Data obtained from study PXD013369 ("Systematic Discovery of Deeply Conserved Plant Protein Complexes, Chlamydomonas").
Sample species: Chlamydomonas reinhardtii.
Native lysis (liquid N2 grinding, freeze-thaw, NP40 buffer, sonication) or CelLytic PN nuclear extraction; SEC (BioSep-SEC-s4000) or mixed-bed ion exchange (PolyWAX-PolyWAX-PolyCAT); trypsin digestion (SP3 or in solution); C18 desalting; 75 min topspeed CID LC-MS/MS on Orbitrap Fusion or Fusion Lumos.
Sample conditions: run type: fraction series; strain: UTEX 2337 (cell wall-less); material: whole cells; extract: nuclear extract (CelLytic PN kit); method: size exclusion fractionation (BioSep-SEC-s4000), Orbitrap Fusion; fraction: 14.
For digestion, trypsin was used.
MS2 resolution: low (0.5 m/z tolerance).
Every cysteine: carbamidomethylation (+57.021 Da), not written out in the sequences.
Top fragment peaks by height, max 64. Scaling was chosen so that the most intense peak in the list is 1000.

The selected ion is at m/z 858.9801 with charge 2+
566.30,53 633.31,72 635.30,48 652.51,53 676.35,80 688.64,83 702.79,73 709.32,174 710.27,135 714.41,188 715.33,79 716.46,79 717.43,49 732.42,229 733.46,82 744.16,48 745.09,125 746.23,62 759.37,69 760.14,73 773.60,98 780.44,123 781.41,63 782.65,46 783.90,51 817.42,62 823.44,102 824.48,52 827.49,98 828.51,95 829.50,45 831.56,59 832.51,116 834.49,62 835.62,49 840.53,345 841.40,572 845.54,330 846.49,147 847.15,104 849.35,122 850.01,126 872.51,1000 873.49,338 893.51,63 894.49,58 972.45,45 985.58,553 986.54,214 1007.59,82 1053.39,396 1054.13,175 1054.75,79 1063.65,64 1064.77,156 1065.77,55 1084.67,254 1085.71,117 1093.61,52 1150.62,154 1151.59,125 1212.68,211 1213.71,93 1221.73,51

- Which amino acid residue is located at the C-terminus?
  R, arginine.

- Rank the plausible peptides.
  EVLYQVLPVSEATLR
Confidence in the match: 99%

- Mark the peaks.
  676.35	y6
872.51	y8
985.58	y9
1084.67	y10
1212.68	y11
688.64	y12++
745.09	y13++
633.31	b5
732.42	b6
845.54	b7
714.41	b6-H2O
827.49	b7-H2O
850.01	parent-H2O++
733.46	b6 13C
846.49	b7 13C
873.49	y8 13C
986.54	y9 13C
1085.71	y10 13C
1213.71	y11 13C

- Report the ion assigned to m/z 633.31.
  The ion b5 accounts for m/z 633.31: the first 5 residues (EVLYQ), charge 1+.

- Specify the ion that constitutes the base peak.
  The identity of the m/z 872.51 peak is y8: the last 8 residues (PVSEATLR), charge 1+.

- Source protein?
  HSA domain-containing protein (CHLRE_13g605800v5, A0A2K3D1G2), residues 454 to 468.

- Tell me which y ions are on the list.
  y6, y8, y9, y10, y11, y12 and y13.